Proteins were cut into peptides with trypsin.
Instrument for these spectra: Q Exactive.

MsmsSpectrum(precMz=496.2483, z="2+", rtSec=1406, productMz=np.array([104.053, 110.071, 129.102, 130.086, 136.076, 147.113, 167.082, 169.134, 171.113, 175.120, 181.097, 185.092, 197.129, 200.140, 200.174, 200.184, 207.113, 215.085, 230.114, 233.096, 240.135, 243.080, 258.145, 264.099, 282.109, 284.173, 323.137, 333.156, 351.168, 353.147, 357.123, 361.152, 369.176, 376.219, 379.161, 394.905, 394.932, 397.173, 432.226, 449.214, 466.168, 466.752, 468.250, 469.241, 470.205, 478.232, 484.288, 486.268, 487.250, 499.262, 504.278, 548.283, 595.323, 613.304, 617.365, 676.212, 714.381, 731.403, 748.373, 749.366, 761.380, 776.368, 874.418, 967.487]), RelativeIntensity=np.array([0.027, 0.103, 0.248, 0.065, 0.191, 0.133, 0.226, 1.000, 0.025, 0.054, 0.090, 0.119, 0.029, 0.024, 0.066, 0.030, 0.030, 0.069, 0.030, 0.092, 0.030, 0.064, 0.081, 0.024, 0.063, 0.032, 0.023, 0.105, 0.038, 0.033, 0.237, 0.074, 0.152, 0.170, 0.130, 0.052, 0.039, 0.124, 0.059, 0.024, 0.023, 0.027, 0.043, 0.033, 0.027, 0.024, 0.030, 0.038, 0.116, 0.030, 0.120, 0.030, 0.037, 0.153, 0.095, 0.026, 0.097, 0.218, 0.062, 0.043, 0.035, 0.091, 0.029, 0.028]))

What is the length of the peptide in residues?
8 residues.

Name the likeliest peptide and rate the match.
EMNLQTQK
Probability correct: 99%

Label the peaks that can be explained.
- 129.10: y1-18
- 357.12: b3-18
- 731.40: y6
- 376.22: y3
- 147.11: y1
- 504.28: y4
- 714.38: y6-17
- 617.37: y5
- 233.10: a2
- 258.15: y2-17
- 130.09: y1-17
- 243.08: b2-18
- 486.27: y4-18
- 104.05: immonium M
- 470.21: b4-18
Likely interfering peptide: VRNENYVQSLHK, 3+, precursor 496.26. Ions: y2 284.17, y4 484.29, b4 499.26, b5 613.30, b6 776.37